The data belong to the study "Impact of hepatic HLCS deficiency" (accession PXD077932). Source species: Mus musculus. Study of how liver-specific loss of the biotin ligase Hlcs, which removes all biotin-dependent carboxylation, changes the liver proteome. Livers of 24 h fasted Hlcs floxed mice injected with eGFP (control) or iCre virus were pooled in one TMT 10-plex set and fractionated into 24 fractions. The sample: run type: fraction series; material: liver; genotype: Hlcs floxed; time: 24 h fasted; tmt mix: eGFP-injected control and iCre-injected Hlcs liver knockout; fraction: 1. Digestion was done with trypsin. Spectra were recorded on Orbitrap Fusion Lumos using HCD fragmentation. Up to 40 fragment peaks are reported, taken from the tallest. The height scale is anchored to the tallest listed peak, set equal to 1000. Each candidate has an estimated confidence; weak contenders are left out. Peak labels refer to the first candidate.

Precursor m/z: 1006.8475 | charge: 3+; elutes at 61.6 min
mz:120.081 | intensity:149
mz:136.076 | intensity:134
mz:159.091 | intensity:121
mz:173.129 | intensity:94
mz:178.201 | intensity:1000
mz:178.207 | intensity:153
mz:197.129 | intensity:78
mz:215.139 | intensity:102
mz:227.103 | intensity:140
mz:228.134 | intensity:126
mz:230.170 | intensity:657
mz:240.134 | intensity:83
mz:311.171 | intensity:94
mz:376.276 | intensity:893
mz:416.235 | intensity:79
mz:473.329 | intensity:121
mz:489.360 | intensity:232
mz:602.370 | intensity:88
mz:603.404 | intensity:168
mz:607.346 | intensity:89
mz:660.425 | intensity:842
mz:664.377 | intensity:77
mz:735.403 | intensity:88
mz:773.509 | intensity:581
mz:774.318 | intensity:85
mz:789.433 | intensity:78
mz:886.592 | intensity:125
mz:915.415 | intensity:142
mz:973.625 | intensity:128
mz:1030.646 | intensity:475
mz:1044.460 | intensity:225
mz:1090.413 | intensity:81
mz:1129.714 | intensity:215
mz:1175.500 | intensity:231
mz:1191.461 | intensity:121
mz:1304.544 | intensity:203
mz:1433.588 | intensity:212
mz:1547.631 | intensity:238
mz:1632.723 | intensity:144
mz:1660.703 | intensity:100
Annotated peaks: 376.276 (y1), 489.360 (y2), 603.404 (y3), 660.425 (y4), 773.509 (y5), 886.592 (y6), 973.625 (y7), 1030.646 (y8), 1129.714 (y9), 215.139 (b2), 915.415 (b8), 1044.460 (b9), 1175.500 (b10), 1304.544 (b11), 1433.588 (b12), 1547.631 (b13), 774.318 (b13++), 1660.703 (b14), 197.129 (b2-H2O), 311.171 (b3-H2O), 1632.723 (a14), 228.134 (internal NL), 230.170 (whole tag)
Interpretation: ITNDAREDEMEENLTQVGSILGNLK[+229.1629] (confident, 99%)
Calculated monoisotopic mass: 3017.5178 Da; Bonds covered: 17 of 24; Measured neutral mass: 3017.521 Da